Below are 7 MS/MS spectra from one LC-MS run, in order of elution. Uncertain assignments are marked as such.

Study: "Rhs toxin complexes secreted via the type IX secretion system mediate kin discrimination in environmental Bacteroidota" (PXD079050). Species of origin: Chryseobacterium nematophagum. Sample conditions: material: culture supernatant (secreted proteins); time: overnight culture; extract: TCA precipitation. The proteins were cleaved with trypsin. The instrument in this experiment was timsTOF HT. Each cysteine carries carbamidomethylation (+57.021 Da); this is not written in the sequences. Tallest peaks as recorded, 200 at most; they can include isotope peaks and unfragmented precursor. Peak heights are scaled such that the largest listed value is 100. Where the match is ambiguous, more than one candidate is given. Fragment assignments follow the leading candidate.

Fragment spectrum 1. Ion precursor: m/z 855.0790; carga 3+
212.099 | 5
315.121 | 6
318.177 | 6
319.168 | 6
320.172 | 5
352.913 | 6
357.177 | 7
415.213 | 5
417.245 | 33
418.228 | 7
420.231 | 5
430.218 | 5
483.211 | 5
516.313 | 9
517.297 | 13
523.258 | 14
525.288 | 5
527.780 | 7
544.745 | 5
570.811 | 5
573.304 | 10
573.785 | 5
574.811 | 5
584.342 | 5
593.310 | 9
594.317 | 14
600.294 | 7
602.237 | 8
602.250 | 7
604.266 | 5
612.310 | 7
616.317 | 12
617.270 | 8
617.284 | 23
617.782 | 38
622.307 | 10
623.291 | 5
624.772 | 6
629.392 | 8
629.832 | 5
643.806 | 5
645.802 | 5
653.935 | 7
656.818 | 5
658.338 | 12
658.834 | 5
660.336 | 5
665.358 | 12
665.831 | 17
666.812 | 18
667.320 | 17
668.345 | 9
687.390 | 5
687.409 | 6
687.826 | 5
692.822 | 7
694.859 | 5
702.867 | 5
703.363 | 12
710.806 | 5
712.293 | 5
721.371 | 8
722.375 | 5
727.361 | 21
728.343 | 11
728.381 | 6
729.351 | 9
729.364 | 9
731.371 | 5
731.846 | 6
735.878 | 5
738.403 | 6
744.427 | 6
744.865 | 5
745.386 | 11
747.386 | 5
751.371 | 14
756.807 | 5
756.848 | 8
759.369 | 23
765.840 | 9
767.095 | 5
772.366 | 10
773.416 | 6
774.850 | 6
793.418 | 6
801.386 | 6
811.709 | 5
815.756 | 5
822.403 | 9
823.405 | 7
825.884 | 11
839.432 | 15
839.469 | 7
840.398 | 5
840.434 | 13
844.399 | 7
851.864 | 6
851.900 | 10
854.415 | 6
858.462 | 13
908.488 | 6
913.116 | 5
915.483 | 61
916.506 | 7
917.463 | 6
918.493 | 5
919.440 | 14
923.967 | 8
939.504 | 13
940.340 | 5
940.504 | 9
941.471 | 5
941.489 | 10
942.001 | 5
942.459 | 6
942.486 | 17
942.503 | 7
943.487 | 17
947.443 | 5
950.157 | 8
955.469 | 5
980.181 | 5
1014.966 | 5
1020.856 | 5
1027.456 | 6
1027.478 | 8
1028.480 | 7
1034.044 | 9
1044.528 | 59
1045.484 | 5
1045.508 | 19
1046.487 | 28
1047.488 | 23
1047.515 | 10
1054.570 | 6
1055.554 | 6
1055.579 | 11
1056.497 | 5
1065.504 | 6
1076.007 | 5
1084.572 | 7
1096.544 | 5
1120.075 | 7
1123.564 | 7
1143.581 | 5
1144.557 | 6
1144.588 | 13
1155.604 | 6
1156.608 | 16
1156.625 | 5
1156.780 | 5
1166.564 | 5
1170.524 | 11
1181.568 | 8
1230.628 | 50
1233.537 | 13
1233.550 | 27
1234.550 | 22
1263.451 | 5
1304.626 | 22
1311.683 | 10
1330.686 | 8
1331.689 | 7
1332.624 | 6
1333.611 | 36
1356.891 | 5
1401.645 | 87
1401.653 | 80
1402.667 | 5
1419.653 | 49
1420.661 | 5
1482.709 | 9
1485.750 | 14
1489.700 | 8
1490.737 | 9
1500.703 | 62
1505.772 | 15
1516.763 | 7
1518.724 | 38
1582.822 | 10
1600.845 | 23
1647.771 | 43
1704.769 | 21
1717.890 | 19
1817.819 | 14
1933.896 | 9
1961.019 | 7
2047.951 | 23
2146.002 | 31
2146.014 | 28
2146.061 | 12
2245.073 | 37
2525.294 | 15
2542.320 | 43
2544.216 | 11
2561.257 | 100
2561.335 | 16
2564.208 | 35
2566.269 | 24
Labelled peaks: [(318.177, "y3"), (417.245, "y4"), (516.313, "y5"), (602.250, "b5"), (617.284, "b11^2+"), (617.782, "b11^2+ M+1"), (629.392, "y6"), (665.358, "y13^2+"), (666.812, "b12^2+"), (667.320, "b12^2+ M+1"), (721.371, "y14-NH3^2+"), (744.427, "y7"), (772.366, "b7"), (822.403, "y16^2+"), (844.399, "b16-NH3^2+"), (858.462, "y8"), (915.483, "y9"), (919.440, "b8"), (1014.966, "b19-H2O^2+"), (1044.528, "y10"), (1143.581, "y11"), (1144.588, "y11 M+1"), (1230.628, "y12"), (1233.550, "b11"), (1234.550, "b11 M+1"), (1304.626, "a12"), (1311.683, "y13-H2O"), (1332.624, "b12"), (1401.645, "b13-H2O"), (1419.653, "b13"), (1420.661, "b13 M+1"), (1500.703, "b14-H2O"), (1518.724, "b14"), (1647.771, "b15"), (1704.769, "b16"), (1961.019, "y19"), (2146.014, "b20"), (2245.073, "b21")]
Call: YDSVHGIFQGEVSVEGNDLVVNGK with an M+1 precursor 80% or anything else 20%
Neutral mass: 2562.215 Da (M+1 peak)

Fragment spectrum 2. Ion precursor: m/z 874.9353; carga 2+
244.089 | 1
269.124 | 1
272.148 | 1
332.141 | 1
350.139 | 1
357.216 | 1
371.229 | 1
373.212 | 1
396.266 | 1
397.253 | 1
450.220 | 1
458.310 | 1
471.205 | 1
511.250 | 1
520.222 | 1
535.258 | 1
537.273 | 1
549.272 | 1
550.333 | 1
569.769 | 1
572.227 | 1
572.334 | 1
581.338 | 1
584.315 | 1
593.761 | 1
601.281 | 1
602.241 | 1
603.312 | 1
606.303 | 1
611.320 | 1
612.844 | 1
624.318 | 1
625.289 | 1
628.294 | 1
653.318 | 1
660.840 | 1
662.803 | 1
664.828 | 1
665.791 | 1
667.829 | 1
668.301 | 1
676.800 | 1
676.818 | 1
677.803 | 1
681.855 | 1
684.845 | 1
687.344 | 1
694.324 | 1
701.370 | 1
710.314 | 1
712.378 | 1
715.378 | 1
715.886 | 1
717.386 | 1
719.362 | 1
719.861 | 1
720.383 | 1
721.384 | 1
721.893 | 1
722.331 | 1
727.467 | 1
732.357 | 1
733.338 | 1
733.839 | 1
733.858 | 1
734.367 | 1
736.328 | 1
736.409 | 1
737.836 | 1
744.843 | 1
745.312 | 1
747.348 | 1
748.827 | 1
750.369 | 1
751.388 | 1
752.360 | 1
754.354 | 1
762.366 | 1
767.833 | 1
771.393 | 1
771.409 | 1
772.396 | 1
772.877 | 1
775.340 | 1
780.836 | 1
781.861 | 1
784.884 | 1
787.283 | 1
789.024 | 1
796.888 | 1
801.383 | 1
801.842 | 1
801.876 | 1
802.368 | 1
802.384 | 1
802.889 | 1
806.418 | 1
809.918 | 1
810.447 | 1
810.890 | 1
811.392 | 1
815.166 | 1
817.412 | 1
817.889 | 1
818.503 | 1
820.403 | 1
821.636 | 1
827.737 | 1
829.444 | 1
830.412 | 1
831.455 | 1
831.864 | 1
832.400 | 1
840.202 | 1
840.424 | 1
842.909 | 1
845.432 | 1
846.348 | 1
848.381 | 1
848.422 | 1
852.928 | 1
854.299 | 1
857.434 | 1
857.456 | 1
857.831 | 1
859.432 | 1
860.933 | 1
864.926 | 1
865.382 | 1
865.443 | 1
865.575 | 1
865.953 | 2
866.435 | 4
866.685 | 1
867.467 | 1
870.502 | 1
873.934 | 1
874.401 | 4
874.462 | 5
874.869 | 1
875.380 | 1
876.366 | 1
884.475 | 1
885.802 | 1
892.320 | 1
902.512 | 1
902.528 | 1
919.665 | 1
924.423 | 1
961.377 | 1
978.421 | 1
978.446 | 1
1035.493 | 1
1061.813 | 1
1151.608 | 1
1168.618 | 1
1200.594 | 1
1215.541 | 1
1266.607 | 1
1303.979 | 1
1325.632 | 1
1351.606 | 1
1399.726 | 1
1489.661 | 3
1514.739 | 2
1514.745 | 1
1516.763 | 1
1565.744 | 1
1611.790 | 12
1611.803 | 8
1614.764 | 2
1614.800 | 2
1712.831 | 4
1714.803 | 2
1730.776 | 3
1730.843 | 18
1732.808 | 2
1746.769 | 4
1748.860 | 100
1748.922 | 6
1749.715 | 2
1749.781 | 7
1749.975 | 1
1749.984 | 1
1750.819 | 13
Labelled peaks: [(350.139, "b3"), (397.253, "y3"), (668.301, "b13-NH3^2+"), (676.800, "b13^2+"), (736.328, "b14-H2O^2+"), (771.393, "y7"), (772.396, "y7 M+1"), (801.876, "b15^2+"), (802.384, "b15^2+ M+1"), (802.889, "b15^2+ M+2"), (865.382, "b8"), (867.467, "y8-NH3"), (884.475, "y8"), (978.446, "b9"), (1035.493, "b10"), (1399.726, "y13"), (1489.661, "b14"), (1514.739, "y14"), (1611.803, "y15"), (1748.860, "prec")]
Call: HPN[+0.9840]GQQTTIGTSEHLK 50% or HPNGQQ[+0.9840]TTIGTSEHLK 15% or HPNGQ[+0.9840]QTTIGTSEHLK 15% or anything else 20%
Neutral mass: 1747.856 Da

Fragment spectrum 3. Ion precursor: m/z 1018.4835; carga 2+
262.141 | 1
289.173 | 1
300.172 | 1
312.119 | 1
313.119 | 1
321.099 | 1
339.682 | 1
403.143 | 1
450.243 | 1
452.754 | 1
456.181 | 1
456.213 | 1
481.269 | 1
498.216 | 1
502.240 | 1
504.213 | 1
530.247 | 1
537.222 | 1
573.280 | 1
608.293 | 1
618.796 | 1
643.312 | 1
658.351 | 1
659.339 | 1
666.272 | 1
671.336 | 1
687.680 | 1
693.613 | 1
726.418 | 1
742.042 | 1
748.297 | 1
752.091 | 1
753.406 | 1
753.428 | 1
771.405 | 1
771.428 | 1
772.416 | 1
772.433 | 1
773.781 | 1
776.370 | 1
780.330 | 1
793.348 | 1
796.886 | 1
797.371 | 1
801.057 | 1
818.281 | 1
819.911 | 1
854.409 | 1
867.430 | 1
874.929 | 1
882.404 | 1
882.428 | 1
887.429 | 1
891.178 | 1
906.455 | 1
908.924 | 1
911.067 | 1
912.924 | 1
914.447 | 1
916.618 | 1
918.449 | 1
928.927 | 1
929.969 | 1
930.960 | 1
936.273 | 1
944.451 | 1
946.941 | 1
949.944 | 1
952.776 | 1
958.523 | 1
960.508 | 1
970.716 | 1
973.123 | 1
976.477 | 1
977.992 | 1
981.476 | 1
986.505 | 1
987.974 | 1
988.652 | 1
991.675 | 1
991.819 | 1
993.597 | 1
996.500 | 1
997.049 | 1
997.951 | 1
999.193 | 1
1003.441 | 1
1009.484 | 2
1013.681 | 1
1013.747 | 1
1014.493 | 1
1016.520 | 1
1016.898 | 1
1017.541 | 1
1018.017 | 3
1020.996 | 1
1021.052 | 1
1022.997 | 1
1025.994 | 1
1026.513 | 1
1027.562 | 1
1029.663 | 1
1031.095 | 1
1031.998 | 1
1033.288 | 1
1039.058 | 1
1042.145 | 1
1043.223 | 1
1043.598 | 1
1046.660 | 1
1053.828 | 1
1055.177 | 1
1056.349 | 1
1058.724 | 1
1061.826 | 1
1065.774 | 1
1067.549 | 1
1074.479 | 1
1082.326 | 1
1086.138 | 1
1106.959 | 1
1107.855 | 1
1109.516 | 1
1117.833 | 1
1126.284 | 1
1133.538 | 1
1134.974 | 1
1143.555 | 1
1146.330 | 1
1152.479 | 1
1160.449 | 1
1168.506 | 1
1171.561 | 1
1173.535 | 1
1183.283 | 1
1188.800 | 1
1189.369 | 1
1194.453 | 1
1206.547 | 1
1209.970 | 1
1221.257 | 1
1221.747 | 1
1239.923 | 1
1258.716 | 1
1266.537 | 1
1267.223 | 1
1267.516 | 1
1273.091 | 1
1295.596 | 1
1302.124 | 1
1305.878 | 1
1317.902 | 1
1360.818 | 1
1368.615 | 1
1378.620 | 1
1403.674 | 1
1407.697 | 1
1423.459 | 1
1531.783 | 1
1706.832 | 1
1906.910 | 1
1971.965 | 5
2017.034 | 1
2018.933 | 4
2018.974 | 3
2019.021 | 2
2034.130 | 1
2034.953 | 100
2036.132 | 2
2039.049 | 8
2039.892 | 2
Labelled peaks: [(262.141, "y2"), (312.119, "b3-H2O"), (530.247, "b5"), (658.351, "b6"), (666.272, "y5"), (753.406, "b7-H2O"), (771.428, "b7"), (772.433, "b7 M+1"), (780.330, "y6"), (797.371, "y13^2+"), (918.449, "y15^2+"), (996.500, "b9-H2O"), (1009.484, "prec-H2O^2+"), (1014.493, "b9"), (1143.555, "b10"), (1378.620, "y11"), (1706.832, "y14"), (1906.910, "y16")]
Call: EAELSKLNEEINQ[+0.9840]M[+15.9949]QDK 15% or EAELSKLNEEINQM[+15.9949]Q[+0.9840]DK 15% or EAELSKLNEEIN[+0.9840]QM[+15.9949]QDK 10% or EAELSKLN[+0.9840]EEINQM[+15.9949]QDK 10% or anything else 50%
Neutral mass: 2034.952 Da

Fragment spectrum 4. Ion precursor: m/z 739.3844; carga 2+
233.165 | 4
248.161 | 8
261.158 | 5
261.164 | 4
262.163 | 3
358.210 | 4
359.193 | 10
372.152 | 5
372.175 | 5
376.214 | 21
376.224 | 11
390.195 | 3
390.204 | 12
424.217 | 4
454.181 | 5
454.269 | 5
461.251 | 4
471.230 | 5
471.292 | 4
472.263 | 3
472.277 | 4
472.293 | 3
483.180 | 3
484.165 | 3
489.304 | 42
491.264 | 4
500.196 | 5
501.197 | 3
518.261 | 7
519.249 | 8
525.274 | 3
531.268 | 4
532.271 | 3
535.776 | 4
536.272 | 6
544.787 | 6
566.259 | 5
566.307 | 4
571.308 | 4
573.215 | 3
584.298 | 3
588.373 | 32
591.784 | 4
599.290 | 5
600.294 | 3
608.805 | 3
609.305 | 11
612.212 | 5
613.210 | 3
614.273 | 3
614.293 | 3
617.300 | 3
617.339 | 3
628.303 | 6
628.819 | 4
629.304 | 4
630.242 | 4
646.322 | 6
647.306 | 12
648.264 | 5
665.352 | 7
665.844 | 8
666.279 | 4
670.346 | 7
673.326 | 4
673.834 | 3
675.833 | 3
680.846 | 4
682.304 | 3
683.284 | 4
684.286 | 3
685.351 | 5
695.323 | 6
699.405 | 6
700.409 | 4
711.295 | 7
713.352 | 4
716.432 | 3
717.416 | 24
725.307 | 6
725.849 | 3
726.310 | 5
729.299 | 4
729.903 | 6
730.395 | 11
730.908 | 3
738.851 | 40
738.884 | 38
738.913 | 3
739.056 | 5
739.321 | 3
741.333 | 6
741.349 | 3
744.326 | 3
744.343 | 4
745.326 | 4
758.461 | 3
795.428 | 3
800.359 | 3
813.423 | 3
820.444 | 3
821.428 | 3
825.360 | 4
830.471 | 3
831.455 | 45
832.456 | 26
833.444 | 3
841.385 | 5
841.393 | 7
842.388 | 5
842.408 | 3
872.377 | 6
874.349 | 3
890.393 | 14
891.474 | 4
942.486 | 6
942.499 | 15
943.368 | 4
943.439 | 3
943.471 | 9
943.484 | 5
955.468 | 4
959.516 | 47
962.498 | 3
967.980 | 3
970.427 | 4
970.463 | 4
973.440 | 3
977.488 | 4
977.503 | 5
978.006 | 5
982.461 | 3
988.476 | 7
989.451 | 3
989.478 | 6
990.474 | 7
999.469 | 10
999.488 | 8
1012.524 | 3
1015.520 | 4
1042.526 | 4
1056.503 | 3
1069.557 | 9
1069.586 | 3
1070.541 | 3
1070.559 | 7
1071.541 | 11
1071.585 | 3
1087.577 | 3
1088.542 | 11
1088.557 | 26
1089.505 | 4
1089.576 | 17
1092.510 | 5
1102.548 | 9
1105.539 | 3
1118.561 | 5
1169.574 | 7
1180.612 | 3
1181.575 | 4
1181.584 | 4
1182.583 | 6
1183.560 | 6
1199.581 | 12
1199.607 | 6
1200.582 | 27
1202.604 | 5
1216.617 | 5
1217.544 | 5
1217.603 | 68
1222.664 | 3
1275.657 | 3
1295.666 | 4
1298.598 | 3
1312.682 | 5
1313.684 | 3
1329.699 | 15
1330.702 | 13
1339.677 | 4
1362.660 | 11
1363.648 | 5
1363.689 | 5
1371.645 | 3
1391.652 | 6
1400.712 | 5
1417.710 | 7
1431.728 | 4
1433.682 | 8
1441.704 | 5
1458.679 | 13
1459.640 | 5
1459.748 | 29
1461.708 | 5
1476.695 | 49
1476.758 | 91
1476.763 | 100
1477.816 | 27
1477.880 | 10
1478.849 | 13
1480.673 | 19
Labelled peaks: [(233.165, "a2"), (248.161, "y2"), (261.158, "b2"), (358.210, "y3-H2O"), (359.193, "y3-NH3"), (372.152, "int. Q[+0.9840]QN"), (372.175, "int. LEQ[+0.9840]"), (376.214, "y3"), (390.204, "b3"), (471.292, "y4-H2O"), (472.277, "y4-NH3"), (489.304, "y4"), (501.197, "int. EQ[+0.9840]QN"), (519.249, "b4"), (535.776, "y9-H2O^2+"), (536.272, "y9-NH3^2+"), (544.787, "y9^2+"), (588.373, "y5"), (609.305, "y10^2+"), (647.306, "b5"), (665.844, "y11^2+"), (699.405, "y6-H2O"), (700.409, "y6-H2O M+1"), (717.416, "y6"), (744.326, "b6-NH3"), (831.455, "y7"), (832.456, "y7 M+1"), (872.377, "b7-H2O"), (890.393, "b7"), (942.486, "y8-NH3"), (959.516, "y8"), (989.451, "b8"), (1070.541, "y9-H2O"), (1071.541, "y9-NH3"), (1088.557, "y9"), (1102.548, "b9"), (1199.581, "y10-H2O"), (1200.582, "y10-NH3"), (1217.603, "y10"), (1312.682, "y11-H2O"), (1313.684, "y11-H2O M+1")]
Call: FLEQ[+0.9840]QNQ[+0.9840]VLQTK 80% or FLEQQ[+0.9840]NQ[+0.9840]VLQTK 20%
Neutral mass: 1476.754 Da

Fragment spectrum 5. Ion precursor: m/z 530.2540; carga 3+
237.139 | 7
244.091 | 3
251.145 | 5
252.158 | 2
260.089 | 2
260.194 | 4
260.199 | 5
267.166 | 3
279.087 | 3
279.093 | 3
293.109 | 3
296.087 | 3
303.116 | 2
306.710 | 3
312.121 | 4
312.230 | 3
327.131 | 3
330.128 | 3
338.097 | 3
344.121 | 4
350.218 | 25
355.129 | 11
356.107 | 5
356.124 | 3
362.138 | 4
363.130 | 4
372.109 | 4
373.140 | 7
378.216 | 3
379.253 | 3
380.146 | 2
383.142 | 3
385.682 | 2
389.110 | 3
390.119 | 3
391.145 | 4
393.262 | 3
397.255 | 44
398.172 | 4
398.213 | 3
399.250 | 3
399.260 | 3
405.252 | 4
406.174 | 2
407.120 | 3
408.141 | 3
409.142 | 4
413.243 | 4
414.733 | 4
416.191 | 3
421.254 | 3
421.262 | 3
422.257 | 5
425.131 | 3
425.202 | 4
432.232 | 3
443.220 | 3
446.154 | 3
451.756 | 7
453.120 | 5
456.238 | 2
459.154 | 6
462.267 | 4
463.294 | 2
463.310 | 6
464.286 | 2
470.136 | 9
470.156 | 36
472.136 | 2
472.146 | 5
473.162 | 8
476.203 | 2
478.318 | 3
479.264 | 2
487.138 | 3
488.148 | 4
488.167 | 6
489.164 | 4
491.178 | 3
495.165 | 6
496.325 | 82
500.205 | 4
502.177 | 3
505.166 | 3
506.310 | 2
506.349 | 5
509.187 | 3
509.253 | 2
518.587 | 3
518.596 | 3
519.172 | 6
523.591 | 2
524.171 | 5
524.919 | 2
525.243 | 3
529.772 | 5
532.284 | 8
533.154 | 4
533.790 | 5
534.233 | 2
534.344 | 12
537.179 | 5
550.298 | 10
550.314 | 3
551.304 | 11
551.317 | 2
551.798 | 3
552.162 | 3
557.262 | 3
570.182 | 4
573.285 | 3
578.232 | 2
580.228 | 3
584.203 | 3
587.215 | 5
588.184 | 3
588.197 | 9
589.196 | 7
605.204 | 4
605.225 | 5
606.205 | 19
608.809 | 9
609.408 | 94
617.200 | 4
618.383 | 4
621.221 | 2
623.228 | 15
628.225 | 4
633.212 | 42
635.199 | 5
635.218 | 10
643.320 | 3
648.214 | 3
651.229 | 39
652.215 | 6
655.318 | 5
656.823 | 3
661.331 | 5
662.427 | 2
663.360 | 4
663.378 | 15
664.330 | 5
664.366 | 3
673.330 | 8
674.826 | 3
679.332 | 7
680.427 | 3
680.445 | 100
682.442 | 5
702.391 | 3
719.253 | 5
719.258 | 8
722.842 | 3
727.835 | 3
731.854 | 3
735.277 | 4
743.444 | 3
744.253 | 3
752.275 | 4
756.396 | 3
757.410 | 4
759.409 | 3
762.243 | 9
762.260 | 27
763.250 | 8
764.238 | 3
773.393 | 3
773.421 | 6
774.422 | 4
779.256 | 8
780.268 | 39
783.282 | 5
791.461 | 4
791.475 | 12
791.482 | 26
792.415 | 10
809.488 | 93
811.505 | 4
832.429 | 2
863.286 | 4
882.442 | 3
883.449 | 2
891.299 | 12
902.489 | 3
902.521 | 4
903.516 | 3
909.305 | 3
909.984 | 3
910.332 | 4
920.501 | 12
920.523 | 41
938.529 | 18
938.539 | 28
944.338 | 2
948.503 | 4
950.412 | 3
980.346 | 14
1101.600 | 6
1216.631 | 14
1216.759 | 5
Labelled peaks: [(244.091, "b2"), (312.230, "int. VVI"), (350.218, "int. VIH"), (355.129, "b3-H2O"), (356.107, "b3-NH3"), (373.140, "b3"), (405.252, "y7^2+"), (408.141, "int. EDY"), (470.156, "b4-H2O"), (478.318, "y4-H2O"), (488.167, "b4"), (496.325, "y4"), (551.304, "y9^2+"), (608.809, "y10^2+"), (633.212, "b5-H2O"), (651.229, "b5"), (664.330, "y11-H2O^2+"), (673.330, "y11^2+"), (752.275, "a6"), (762.260, "b6-H2O"), (780.268, "b6"), (809.488, "y7"), (920.523, "y8-H2O"), (938.529, "y8"), (1101.600, "y9"), (1216.631, "y10")]
Call: ENEDYEN[+0.9840]VVIHVK 25% or anything else 75%
Neutral mass: 1587.740 Da

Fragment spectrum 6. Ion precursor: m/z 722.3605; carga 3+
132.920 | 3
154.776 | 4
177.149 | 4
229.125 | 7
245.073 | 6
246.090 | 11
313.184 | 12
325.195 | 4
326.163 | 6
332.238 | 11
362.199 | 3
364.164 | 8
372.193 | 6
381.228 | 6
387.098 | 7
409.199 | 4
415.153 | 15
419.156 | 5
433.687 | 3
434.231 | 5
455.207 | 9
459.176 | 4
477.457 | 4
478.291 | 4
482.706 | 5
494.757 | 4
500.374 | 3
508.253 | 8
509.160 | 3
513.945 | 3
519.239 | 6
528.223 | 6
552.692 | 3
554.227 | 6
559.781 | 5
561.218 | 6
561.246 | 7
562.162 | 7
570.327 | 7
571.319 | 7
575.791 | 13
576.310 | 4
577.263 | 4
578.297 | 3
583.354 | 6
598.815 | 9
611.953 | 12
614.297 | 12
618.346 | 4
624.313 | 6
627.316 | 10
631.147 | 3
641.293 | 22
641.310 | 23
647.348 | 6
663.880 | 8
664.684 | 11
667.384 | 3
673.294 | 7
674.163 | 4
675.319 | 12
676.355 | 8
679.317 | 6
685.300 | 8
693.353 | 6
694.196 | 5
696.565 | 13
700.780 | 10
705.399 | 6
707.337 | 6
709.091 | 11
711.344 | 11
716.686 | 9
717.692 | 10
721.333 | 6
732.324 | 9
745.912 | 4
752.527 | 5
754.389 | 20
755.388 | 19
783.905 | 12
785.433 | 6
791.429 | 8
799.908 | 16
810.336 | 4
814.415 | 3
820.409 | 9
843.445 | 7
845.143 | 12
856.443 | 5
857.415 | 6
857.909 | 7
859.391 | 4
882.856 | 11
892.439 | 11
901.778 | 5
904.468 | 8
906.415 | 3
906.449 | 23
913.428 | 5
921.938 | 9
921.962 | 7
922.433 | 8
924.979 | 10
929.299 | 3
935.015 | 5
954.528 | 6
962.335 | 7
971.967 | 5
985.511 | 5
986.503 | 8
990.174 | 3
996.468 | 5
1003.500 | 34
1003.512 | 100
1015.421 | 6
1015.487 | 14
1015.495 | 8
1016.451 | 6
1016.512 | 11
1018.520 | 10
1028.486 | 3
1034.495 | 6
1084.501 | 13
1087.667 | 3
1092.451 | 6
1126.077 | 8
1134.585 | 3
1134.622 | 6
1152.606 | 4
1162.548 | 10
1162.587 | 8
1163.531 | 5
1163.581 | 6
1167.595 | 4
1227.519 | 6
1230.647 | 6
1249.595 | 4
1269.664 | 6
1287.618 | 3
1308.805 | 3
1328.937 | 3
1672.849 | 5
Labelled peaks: [(508.253, "b8^2+"), (528.223, "b4"), (575.791, "y10^2+"), (641.310, "b5"), (679.317, "b11-NH3^2+"), (716.686, "prec-NH3^3+"), (754.389, "b6"), (755.388, "b6 M+1"), (791.429, "y7"), (906.449, "y8"), (985.511, "y9-H2O"), (1003.500, "y9"), (1015.495, "b8"), (1162.587, "b9"), (1163.581, "b9 M+1")]
Call: NEHFLIFNFPN[+0.9840]SDISLTR 90%
Calculated monoisotopic mass: 2164.0589 Da | Species: Chryseobacterium nematophagum | Neutral mass: 2164.060 Da

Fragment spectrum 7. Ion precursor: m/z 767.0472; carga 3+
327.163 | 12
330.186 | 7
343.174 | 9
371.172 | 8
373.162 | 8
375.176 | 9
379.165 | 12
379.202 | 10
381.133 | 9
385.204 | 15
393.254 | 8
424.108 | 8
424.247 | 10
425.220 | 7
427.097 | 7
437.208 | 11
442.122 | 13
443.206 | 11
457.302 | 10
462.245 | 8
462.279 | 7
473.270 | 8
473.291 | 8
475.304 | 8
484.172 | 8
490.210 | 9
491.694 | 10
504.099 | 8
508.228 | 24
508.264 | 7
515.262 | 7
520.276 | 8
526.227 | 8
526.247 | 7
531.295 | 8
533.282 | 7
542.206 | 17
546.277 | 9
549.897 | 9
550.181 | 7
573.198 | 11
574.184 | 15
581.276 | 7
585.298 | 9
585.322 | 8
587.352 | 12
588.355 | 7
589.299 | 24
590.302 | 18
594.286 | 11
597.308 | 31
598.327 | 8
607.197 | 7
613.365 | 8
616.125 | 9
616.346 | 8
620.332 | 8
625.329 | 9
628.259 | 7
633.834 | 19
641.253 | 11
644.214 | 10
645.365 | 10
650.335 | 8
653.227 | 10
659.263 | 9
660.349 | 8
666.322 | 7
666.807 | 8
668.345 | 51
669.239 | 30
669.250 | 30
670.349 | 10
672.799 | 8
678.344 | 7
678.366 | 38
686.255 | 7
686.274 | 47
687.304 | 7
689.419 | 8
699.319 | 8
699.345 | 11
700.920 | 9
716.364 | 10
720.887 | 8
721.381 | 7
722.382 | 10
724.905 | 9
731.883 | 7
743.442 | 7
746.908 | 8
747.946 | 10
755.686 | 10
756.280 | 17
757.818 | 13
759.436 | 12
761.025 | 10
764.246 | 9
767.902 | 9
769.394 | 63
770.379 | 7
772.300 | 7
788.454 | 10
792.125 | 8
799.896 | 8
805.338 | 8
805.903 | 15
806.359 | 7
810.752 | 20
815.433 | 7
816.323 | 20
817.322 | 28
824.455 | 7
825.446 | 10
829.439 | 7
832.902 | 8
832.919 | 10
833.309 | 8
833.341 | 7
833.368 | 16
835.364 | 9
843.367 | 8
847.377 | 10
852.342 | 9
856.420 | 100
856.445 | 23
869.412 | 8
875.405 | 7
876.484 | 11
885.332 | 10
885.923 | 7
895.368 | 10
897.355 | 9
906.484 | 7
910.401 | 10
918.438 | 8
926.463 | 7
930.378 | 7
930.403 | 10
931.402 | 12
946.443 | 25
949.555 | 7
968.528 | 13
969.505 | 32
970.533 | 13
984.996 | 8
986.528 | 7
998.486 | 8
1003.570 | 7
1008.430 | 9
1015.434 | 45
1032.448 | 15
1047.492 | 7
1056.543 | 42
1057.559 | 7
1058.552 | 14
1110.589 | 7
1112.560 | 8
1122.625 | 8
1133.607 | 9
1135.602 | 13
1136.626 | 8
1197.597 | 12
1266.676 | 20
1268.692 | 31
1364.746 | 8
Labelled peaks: [(379.202, "y3"), (385.204, "y7^2+"), (442.122, "b4-NH3"), (573.198, "b5"), (585.322, "y11^2+"), (597.308, "y5"), (625.329, "y12-NH3^2+"), (633.834, "y12^2+"), (650.335, "y6-H2O"), (668.345, "y6"), (669.250, "b6-NH3"), (686.274, "b6"), (724.905, "y14-H2O^2+"), (769.394, "y7"), (816.323, "b7-NH3"), (833.341, "b7"), (856.420, "y8"), (918.438, "a8"), (946.443, "b8"), (969.505, "y9"), (1056.543, "y10"), (1266.676, "y12")]
Call: NN[+0.9840]NDNIFLSPLSISTAFAMTK 45% or N[+0.9840]NNDNIFLSPLSISTAFAMTK 30% or NNN[+0.9840]DNIFLSPLSISTAFAMTK 20%
Species: Bos taurus | Neutral mass: 2298.120 Da